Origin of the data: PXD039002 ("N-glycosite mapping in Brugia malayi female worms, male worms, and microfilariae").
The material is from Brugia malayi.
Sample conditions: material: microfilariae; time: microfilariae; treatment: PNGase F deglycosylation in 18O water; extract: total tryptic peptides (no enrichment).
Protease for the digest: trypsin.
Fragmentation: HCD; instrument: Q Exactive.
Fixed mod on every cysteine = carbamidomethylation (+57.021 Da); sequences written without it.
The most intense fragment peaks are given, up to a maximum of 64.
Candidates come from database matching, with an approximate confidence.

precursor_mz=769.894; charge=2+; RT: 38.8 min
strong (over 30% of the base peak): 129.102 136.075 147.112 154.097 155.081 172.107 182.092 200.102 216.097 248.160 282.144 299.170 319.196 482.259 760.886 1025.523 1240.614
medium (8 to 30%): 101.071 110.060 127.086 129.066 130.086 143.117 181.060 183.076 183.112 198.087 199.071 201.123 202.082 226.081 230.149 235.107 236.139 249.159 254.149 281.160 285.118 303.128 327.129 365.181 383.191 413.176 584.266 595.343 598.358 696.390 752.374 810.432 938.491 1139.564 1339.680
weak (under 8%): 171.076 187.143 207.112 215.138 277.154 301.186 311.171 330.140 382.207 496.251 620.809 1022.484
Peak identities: a1 = 101.07, y1-H2O = 129.10, y1-NH3 = 130.09, imm(Y) = 136.08, y1 = 147.11, a2 = 172.11, b2-H2O = 182.09, b2-NH3 = 183.08, int. VT-H2O = 183.11, int. TL-CO = 187.14, int. TN-H2O = 198.09, b2 = 200.10, int. VT = 201.12, int. NS = 202.08, int. YA-CO = 207.11, int. TL = 215.14, int. TN = 216.10, y2-H2O = 230.15, int. YA = 235.11, y2 = 248.16, int. LY-CO = 249.16, int. LY = 277.15, b3-H2O = 281.16, b3-NH3 = 282.14, int. TNS-H2O = 285.12, b3 = 299.17, y3-H2O = 301.19, int. TNS = 303.13, y3 = 319.20, int. NSQ = 330.14, b4-H2O = 382.21, b4-NH3 = 383.19, y4 = 482.26, b5-H2O = 496.25, b6-NH3 = 584.27, y5 = 595.34, y11 2+ = 620.81, y6 = 696.39, precursor-H2O 2+ = 760.89, y7 = 810.43, y8 = 938.49, y9 = 1025.52, y10 = 1139.56, y11 = 1240.61, y12 = 1339.68
Peptide: QAVTNSQNTLYATK (99%)
PTMs: none
Chemical formula: C65H107N19O24
Explained intensity: 78%
Cleavages seen: 12 of 13
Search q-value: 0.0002
Taxon: Brugia malayi
Neutral mass: 1537.773 Da
Residues the ladder does not order: Q1-A2